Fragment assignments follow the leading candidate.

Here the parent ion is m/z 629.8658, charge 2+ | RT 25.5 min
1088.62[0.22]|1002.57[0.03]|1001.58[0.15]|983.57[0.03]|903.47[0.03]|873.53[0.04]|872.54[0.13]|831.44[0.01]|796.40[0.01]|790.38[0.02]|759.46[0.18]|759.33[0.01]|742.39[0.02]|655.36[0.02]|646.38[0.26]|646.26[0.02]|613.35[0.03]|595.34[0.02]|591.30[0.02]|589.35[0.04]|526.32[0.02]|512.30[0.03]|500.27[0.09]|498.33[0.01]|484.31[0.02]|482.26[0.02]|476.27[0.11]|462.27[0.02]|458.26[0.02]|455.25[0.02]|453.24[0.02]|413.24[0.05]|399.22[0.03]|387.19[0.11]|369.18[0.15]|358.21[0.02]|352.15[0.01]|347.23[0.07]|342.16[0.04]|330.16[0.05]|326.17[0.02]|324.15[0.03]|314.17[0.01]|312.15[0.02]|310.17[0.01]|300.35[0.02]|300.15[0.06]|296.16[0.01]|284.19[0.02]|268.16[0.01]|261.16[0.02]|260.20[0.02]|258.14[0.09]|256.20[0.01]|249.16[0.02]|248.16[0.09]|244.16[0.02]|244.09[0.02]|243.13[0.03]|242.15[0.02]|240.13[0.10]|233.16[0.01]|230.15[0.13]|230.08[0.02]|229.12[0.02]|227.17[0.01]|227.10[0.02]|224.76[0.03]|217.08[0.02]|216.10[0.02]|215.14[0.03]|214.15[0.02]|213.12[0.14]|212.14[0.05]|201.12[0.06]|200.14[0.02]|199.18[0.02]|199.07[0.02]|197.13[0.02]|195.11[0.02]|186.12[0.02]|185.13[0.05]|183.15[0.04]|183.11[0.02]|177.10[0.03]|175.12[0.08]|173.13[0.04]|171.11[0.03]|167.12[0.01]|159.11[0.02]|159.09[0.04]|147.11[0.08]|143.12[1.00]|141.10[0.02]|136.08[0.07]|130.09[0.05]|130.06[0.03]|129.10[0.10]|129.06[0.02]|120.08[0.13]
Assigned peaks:
- 129.10: y1-H2O+
- 130.09: y1-NH3+
- 143.12: a1+
- 147.11: y1+
- 171.11: b1+
- 173.13: int. VT-CO
- 183.11: int. VT-H2O
- 199.07: int. SE-H2O
- 199.18: int. LL-CO
- 201.12: int. VT
- 215.14: int. EL-CO
- 217.08: int. SE
- 227.17: int. LL
- 229.12: int. EV
- 230.15: a2+
- 240.13: b2-H2O+
- 243.13: int. EL
- 248.16: y2+
- 258.14: b2+
- 284.19: int. LLG
- 300.15: int. GIE
- 312.15: int. SEL-H2O
- 330.16: int. SEL
- 347.23: y3+
- 369.18: b3-H2O+
- 387.19: b3+
- 399.22: int. GIEV
- 413.24: int. ELLG
- 458.26: y4-H2O+
- 476.27: y4+
- 482.26: b4-H2O+
- 500.27: b4+
- 589.35: y5+
- 595.34: b5-H2O+
- 613.35: b5+
- 646.38: y6+
- 759.46: y7+
- 872.54: y8+
- 983.57: y9-H2O+
- 1001.58: y9+
- 1088.62: y10+
Putative IDs: {"(cam)-LSELLGIEVTK": 0.80}

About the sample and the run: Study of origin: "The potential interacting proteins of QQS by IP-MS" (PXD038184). This sample is of Arabidopsis thaliana origin. Experimental condition: material: anthers; time: flower stage 12-15; extract: immunoprecipitate. Proteins were digested with trypsin. Spectra were recorded on LTQ using HCD fragmentation.